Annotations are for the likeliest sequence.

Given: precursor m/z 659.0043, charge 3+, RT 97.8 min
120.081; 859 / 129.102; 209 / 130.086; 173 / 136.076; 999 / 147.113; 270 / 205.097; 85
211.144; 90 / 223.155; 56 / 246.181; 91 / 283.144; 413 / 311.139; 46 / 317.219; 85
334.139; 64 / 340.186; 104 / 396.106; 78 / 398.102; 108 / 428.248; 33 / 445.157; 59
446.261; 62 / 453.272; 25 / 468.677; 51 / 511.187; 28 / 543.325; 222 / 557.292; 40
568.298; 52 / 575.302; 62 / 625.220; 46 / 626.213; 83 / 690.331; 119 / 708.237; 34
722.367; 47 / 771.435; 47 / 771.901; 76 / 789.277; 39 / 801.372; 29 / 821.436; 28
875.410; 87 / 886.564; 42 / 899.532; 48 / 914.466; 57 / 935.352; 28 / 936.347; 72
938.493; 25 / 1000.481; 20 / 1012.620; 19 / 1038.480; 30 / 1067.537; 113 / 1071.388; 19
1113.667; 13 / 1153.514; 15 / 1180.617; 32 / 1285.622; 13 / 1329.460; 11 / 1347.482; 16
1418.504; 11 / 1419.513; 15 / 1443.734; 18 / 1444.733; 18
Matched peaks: 147.113 = y1 +K, 246.181 = y2 +V, 317.219 = y3 +A, 1443.734 = y12, 914.466 = y16++, 205.097 = b2 +FG, 129.102 = y1-H2O, 130.086 = y1-NH3, 428.248 = y4-NH3, 120.081 = imm(F), 136.076 = imm(Y), 1444.733 = y12 isotope
First choice: FGIVDSYWKSLM[Oxidation]SQAVK
Confidence in the match: high, 90%
Other possibilities: none
PTMs: oxidation on M12
Mass error: -0.5 ppm
Matched intensity: 51%
Bonds covered: 6 of 16
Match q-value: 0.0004
Source protein: Dynein axonemal heavy chain 3 (DNAH3, Q8TD57)
Position in protein: 1113-1129
Observed mass: 1973.991 Da

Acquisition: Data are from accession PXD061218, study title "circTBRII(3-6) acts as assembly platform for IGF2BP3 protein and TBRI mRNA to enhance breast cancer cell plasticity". Sample: Homo sapiens. Sample conditions: strain: MDA-MB-231; material: cell lysate; extract: RNA pull-down with biotinylated antisense probe, on-bead tryptic digest. Protein cleavage by trypsin. The measurements used Orbitrap Exploris 480 as the mass spectrometer and HCD for fragmentation.